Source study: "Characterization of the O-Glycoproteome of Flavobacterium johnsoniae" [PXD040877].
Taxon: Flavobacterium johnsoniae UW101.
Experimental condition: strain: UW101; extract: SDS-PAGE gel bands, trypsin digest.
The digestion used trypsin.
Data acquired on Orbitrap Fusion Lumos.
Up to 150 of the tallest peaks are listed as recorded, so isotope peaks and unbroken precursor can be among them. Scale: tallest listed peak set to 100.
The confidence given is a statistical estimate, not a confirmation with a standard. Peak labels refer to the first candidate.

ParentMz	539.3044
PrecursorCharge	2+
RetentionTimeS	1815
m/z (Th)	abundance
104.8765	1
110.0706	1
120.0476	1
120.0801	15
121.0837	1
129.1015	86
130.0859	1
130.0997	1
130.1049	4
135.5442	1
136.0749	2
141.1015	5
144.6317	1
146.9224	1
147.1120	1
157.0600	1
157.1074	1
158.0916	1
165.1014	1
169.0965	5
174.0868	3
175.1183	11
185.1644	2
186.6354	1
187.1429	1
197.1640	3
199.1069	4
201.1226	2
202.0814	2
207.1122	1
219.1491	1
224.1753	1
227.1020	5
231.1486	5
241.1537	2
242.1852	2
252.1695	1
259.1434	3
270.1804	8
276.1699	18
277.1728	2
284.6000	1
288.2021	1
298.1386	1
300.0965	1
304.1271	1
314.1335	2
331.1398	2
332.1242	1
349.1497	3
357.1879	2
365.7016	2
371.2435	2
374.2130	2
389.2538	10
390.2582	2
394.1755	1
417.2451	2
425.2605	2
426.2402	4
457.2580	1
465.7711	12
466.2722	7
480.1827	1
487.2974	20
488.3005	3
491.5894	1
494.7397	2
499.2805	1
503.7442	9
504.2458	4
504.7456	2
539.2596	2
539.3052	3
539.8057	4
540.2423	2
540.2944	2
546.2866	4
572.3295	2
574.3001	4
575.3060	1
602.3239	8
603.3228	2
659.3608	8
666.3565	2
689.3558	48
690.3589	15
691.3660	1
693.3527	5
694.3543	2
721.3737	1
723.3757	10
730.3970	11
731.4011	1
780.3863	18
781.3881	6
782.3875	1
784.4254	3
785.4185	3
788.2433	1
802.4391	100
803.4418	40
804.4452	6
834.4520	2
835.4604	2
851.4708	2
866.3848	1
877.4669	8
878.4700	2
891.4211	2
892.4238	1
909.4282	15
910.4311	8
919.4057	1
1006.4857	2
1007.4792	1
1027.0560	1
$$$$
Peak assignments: y7 802.4391 | y6 689.3558 | y7 isotope 803.4418 | y4 487.2974 | b2 276.1699 | y6 isotope 690.3589 | immonium F 120.0801 | y8++ 465.7711 | y1 175.1183 | b3 389.2538 | y5 602.3239 | y8++ isotope 466.2722 | y7 2nd isotope 804.4452 | precursor++ isotope 539.8057 | y7-NH3 785.4185 | y4 isotope 488.3005 | b2-NH3 259.1434 | precursor++ 539.3052 | y7-H2O 784.4254 | b2 isotope 277.1728 | y3 374.2130 | b3-H2O 371.2435 | y3-NH3 357.1879 | int(LS) 201.1226 | b3 isotope 390.2582 | int(KL) 242.1852 | y5 isotope 603.3228 | y1-NH3 158.0916 | y6 2nd isotope 691.3660 | immonium F isotope 121.0837 | y8-NH3++ 457.2580 | y1-H2O 157.1074
Ranking: {"FKLSDIQAR": "99%"}
PTMs: none | Monoisotopic mass: 1076.5978 Da | Backbone bonds with an ion: 7 of 8 | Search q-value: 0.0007 | Residues whose order the peaks leave open: Q7-A8
Probably mixed in: APESFEIER, 2+, precursor 539.26. Ions: b2 169.0965 | b3 298.1386 | y3 417.2451 | y4 546.2866 | y5 693.3527 | y6 780.3863 | y7 909.4282 | y8 1006.4857